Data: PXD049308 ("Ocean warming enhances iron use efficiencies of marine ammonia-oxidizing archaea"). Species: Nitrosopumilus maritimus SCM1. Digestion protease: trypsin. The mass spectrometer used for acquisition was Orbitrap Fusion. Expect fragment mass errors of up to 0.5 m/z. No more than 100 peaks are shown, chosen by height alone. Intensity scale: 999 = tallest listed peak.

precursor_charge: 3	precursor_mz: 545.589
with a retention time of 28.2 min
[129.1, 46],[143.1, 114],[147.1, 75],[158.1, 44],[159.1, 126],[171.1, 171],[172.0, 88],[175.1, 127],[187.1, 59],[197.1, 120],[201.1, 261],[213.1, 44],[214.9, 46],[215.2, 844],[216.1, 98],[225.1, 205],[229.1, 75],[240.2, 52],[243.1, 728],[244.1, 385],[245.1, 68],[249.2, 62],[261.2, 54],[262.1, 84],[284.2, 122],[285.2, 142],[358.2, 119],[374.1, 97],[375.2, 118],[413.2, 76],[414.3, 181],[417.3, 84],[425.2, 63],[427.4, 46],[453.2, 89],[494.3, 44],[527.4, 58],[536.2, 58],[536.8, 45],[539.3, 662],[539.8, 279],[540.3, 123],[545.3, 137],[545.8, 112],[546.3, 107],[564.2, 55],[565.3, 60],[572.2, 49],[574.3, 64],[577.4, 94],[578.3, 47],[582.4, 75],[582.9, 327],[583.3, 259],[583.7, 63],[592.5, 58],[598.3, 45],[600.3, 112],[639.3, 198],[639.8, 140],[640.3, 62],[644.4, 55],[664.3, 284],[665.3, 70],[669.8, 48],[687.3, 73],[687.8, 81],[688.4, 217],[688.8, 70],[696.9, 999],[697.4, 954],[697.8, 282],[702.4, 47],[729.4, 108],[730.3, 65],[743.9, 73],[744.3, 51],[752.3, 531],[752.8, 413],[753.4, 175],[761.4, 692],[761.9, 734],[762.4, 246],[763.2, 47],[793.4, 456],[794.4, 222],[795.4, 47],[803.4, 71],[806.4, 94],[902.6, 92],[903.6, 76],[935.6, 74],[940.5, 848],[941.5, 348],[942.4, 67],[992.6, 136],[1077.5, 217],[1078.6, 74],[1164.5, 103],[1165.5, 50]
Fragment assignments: y11++ (696.9) | y7+ (940.5) | a2+ (215.2) | b2+ (243.1) | y12++ (761.4) | y8++ (539.3) | y6+ (793.4) | y7+ iso1 (941.5) | y9++ (582.9) | y5+ (664.3) | y6+ iso1 (794.4) | y8+ (1077.5) | b2-H2O+ (225.1) | y10++ (639.3) | y1+ (175.1) | b3+ (358.2) | y9+ (1164.5) | y4+ (577.4) | b4-H2O+ (453.2) | y3+ (417.3) | y11-H2O++ (687.8) | y8+ iso1 (1078.6) | y5+ iso1 (665.3) | y9+ iso1 (1165.5) | y4+ iso1 (578.3) | y1-NH3+ (158.1)
Ranking:
* LEDLSHFESC[Carbamidomethyl]IER (almost certain, 99%)
Modified residues: carbamidomethylation on C10
Measured neutral mass: 1633.745 Da